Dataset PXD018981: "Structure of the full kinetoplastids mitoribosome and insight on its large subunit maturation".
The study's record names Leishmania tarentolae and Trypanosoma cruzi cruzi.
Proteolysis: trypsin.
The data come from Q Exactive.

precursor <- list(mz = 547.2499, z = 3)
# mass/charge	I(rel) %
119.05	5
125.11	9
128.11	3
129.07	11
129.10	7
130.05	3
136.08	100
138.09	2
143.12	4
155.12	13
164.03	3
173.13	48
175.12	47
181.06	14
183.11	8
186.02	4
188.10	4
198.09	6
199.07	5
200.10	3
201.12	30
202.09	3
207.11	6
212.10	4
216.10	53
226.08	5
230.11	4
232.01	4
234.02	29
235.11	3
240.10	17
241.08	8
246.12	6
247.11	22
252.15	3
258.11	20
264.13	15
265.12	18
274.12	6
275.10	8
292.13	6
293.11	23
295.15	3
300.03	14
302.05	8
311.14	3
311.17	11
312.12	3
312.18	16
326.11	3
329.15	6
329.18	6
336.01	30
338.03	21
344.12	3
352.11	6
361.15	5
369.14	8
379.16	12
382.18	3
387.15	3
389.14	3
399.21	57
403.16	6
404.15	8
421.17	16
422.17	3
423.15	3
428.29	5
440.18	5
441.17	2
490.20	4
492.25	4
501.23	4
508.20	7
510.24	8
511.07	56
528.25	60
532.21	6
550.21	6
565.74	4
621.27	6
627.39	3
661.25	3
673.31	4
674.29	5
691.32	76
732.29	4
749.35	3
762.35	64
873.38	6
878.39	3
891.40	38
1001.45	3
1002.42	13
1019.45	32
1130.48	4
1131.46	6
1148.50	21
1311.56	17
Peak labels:
175.12,y1
312.18,y2
399.21,y3
528.25,y4
691.32,y5
762.35,y6
891.40,y7
1019.45,y8
1148.50,y9
1311.56,y10
201.12,b2
329.18,b3
492.25,b4
749.35,b6
878.39,b7
295.15,y2-17
382.18,y3-17
510.24,y4-18
673.31,y5-18
674.29,y5-17
873.38,y7-18
1001.45,y8-18
1002.42,y8-17
501.23,y8-18^2
1130.48,y9-18
1131.46,y9-17
565.74,y9-18^2
183.11,b2-18
311.17,b3-18
173.13,a2
188.10,int. SQ-28
198.09,int. SQ-18
207.11,int. AY-28
216.10,int. SQ
230.11,int. EQ-28
235.11,int. AY
240.10,int. EQ-18
258.11,int. EQ
264.13,int. QY-28
265.12,int. YE-28
275.10,int. YE-18
292.13,int. QY
293.11,int. YE
311.14,int. QEA-18
329.15,int. QEA
361.15,int. SQY-18
369.14,int. EQE-18
379.16,int. SQY
387.15,int. EQE
403.16,int. QYE-18
421.17,int. QYE
508.20,int. SQYE
550.21,int. YEQE
136.08,imm Y
Putative peptide: LSQYEQEAYESHR [0.99]
Modified residues: none; Precursor mass error: +0.3 ppm; Share of listed intensity explained: 72%; Bond coverage: 11 of 12; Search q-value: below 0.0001; Source protein: Ubiquitin-like domain-containing protein (LtaPh_2522800, A0A640KJV3); Species: Leishmania tarentolae; Residues whose order the peaks leave open: L1-S2